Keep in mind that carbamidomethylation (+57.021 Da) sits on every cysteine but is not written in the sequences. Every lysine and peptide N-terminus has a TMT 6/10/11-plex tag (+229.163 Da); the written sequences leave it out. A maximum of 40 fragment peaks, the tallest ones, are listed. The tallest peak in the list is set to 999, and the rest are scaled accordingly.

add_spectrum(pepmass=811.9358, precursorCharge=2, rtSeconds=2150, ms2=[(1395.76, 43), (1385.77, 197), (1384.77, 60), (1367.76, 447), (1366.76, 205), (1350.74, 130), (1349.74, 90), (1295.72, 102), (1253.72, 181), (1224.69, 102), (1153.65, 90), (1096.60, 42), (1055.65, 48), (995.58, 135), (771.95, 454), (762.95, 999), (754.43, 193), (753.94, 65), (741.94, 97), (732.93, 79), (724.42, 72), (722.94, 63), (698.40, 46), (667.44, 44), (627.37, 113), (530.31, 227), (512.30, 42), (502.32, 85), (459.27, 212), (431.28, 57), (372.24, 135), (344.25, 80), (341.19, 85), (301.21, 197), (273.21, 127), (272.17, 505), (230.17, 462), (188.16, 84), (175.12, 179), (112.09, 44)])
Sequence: AASAPAKES[Phospho]PR
Match confidence: near certain
Matched intensity: 63%; Bonds covered: 9 of 10; Source protein: Treacle protein (TCOF1, Q13428); Protein's organism: Homo sapiens; Precursor neutral mass: 1621.857 Da
Annotated peaks:
mz,ion
175.12,y1
272.17,y2
301.21,b1
372.24,b2
459.27,b3
530.31,b4
627.37,b5
698.40,b6
1055.65,b7
341.19,y3-H3PO4
995.58,y7-H3PO4
1153.65,y9-H3PO4
1224.69,y10-H3PO4
512.30,b4-H2O
1253.72,b9-H3PO4
273.21,a1
344.25,a2
431.28,a3
502.32,a4
762.95,precursor-H3PO4²⁺
112.09,imm(R-NH3)
230.17,tag ion

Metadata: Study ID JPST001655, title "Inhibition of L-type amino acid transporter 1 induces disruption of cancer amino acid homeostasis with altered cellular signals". Sample organism: Homo sapiens. The proteins underwent trypsin digestion. Spectrometer: Q Exactive.